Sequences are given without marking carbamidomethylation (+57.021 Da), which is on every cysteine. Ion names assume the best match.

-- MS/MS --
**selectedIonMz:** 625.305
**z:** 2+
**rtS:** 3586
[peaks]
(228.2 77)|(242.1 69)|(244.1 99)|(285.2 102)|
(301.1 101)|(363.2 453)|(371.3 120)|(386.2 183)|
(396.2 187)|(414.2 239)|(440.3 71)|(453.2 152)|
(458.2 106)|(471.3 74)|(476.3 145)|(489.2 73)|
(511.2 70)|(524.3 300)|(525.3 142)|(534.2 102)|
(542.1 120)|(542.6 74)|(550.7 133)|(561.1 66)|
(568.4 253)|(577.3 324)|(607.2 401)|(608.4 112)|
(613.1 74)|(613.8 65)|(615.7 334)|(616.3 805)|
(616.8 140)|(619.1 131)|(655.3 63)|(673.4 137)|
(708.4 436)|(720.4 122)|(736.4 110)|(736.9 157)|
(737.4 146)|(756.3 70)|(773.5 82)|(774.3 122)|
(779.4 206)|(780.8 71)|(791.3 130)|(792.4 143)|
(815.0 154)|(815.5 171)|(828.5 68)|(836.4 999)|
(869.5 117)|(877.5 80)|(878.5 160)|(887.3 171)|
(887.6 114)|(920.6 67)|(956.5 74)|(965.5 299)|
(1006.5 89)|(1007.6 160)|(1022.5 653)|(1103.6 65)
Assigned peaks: 363.2 [y3 +SEK], 476.3 [y4 +L], 577.3 [y5 +T], 708.4 [y6 +M], 779.4 [y7 +A], 836.4 [y8 +G], 965.5 [y9 +E], 1022.5 [y10 +G], 568.4 [y11++ +I], 228.2 [b3 +GGI], 285.2 [b4 +G], 414.2 [b5 +E], 471.3 [b6 +G], 542.1 [b7 +A], 673.4 [b8 +M], 774.3 [b9 +T], 887.3 [b10 +L], 1103.6 [b12 +SE], 396.2 [b5-H2O], 453.2 [b6-H2O], 524.3 [b7-H2O], 655.3 [b8-H2O], 756.3 [b9-H2O], 869.5 [b10-H2O], 956.5 [b11-H2O], 386.2 [a5], 616.3 [p-H2O++], 525.3 [b7-H2O isotope]
Best candidate: GGIGEGAMTLSEK (prob. 99%)
Modifications: none; Calculated mass: 1248.6020 Da; Explained intensity: 61%; Taxon: Prymnesium parvum; Precursor neutral mass: 1248.595 Da; Order taken from the database: S11-E12

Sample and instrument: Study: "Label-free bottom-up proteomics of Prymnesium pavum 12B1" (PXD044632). The biological source of the sample is Prymnesium parvum. Sample conditions: strain: 12B1; material: lyophilized cell pellet; extract: tryptic peptides (urea/SDS lysate). Cleavage enzyme: trypsin. Instrument: Orbitrap Fusion; fragmentation: CID. The fragment scans are low resolution (about ±0.5 m/z).